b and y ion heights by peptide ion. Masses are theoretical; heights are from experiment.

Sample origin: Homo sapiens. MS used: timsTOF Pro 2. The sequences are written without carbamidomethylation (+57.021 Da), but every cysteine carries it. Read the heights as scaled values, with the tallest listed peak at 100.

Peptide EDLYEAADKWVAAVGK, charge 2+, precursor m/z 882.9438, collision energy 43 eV
245.077 89 b2
358.161 97 b3
374.240 43 y4
445.277 59 y5
544.345 17 y6
650.267 32 b5
721.304 73 b6
730.425 47 y7
858.520 44 y8
973.547 68 y9
1044.584 66 y10
1115.621 47 y11
1221.542 35 b10
1320.611 20 b11
1391.648 42 b12
1462.685 100 b13

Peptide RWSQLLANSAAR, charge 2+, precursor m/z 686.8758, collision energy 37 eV
404.225 76 y4
558.278 76 b4
784.446 76 b6
815.473 61 y8
855.484 74 b7
943.532 56 y9
969.526 61 b8
1030.564 78 y10
1056.558 100 b9
1127.596 60 b10
1216.643 90 y11

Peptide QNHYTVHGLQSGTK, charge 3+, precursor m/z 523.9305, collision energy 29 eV
414.222 58 y8²⁺
463.756 64 y9²⁺
469.217 100 b8²⁺
520.273 41 y5
543.231 36 b4
595.812 19 y11²⁺
633.305 63 b11²⁺
633.357 30 y6
644.279 54 b5
664.341 35 y12²⁺
690.378 35 y7
743.347 33 b6
827.437 43 y8
937.427 30 b8
1050.512 21 b9

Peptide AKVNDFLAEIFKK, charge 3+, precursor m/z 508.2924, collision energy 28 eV
422.276 63 y3
528.278 36 b5
535.360 43 y4
662.369 68 y11²⁺
664.403 98 y5
675.346 100 b6
735.440 98 y6
788.430 66 b7
848.524 38 y7
988.510 48 b9